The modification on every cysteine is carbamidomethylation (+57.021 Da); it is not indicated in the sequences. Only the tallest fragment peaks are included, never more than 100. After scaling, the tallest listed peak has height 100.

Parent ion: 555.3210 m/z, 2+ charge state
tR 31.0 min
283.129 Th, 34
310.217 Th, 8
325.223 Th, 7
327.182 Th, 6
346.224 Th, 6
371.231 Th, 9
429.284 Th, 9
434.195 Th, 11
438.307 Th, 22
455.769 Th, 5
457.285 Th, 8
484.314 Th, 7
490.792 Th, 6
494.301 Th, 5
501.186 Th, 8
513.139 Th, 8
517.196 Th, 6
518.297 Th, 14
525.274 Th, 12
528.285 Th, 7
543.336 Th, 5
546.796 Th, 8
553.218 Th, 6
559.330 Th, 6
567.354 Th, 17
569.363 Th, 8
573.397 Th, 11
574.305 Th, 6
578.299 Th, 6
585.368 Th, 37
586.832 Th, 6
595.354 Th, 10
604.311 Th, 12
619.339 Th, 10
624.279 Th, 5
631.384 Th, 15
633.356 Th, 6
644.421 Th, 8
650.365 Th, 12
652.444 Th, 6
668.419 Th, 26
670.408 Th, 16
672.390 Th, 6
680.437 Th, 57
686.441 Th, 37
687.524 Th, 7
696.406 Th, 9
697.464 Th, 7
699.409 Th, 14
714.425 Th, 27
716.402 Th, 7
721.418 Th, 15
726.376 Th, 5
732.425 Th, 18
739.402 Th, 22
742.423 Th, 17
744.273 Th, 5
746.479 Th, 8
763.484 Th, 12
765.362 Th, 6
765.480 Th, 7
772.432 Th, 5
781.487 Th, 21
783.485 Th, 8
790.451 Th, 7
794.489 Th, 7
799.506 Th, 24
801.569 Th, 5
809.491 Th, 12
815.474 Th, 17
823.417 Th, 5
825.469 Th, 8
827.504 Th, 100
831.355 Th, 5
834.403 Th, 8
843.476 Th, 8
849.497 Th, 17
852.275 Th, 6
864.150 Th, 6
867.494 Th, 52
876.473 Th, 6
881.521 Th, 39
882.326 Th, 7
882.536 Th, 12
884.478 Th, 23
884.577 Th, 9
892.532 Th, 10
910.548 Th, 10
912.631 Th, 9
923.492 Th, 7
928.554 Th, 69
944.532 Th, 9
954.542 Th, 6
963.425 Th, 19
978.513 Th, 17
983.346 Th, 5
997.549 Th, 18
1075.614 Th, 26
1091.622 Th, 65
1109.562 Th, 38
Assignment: LEKPVLFTY - 0.99
Modifications: none
Error: +9.5 ppm
Measured neutral mass: 1108.627 Da
Fragment annotation: 283.129: y2 +TY, 739.402: y6, 867.494: y7 +K, 371.231: b3 +LEK, 567.354: b5 +PV, 680.437: b6 +L, 827.504: b7 +F, 928.554: b8 +T, 525.274: y4-18, 849.497: y7-18, 809.491: b7-18, 910.548: b8-18, 455.769: b8-18^2, 652.444: a6, 799.506: a7, 546.796: parent-17^2, 325.223: internal-KPV, 438.307: internal-KPVL, 457.285: internal-PVLF

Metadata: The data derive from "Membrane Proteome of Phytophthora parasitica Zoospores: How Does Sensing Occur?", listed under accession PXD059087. Species of origin: Phytophthora nicotianae. The sample: material: zoospore flagella membrane fraction; time: zoospore stage; medium: V8 liquid medium, then 2% water agar for 7 days, zoospores released in water; extract: membrane-enriched (Mem-PER), SDS-PAGE gel band in-gel tryptic digest. The enzyme used for digestion was trypsin. The measurements were made on timsTOF Pro.